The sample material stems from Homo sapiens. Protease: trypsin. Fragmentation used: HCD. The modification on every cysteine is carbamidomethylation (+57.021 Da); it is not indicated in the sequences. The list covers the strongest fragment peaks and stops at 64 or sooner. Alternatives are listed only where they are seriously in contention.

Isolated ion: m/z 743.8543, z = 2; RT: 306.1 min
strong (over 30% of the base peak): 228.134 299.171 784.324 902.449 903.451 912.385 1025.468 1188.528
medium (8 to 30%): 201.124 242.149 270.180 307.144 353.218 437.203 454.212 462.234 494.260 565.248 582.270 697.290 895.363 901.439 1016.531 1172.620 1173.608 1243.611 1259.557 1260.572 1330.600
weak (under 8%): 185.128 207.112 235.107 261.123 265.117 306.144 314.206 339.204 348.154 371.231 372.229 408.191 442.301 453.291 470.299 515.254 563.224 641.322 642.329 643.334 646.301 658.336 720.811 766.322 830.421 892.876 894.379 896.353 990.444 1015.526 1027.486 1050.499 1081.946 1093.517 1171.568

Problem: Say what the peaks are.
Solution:
ion	m/z
b2	228.134
b3	299.171
y8	1025.468
y6	784.324
y9	1188.528
y7	912.385
y7-NH3	895.363
b4	462.234
y2	307.144
y11	1330.600
y5	697.290
y4	582.270
y3	454.212
int LQ	242.149
y10	1259.557
y4-NH3	565.248
y7-H2O	894.379
int AAY	306.144
int AY-CO	207.112
int AY	235.107
y6-H2O	766.322

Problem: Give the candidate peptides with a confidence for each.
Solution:
1) [Carbamyl]-IAAYLQSDQFCK - 0.99